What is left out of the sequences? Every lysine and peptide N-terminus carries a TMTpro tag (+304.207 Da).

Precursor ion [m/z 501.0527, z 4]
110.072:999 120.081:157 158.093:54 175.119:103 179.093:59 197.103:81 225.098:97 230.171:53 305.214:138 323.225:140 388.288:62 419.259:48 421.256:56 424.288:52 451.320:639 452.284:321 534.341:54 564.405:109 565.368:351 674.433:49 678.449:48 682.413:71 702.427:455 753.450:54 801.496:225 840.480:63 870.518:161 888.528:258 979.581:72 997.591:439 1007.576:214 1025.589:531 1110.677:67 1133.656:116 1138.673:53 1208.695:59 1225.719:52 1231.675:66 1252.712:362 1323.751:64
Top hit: FIHVSHLNANIK [99%]
Chemical formula: C80[13C]14H151N21[15N]4O22 | Theoretical neutral mass: 2000.1817 Da | Intensity explained: 83% | Bond coverage: 11 of 11 | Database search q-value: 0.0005 | Organism: Homo sapiens | Precursor neutral mass: 2000.182 Da
Annotated peaks: 110.072 is imm(H), 120.081 is imm(F), 197.103 is internal SH-CO, 225.098 is internal SH, 305.214 is cleaved tag, 424.288 is a1, 451.320 is y1, 452.284 is b1, 564.405 is y2, 565.368 is b2, 674.433 is a3, 678.449 is y3, 702.427 is b3, 801.496 is b4, 870.518 is b5-H2O, 888.528 is b5, 997.591 is a6, 1007.576 is b6-H2O, 1025.589 is b6, 1110.677 is a7, 1138.673 is b7, 1252.712 is b8, 1323.751 is b9

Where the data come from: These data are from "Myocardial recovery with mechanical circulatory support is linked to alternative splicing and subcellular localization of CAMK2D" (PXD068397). Species of origin: Homo sapiens. Enzymatic digestion was performed using trypsin. Analysis was carried out on Q Exactive HF-X. The software merged each recognised isotope cluster into one peak at charge 1.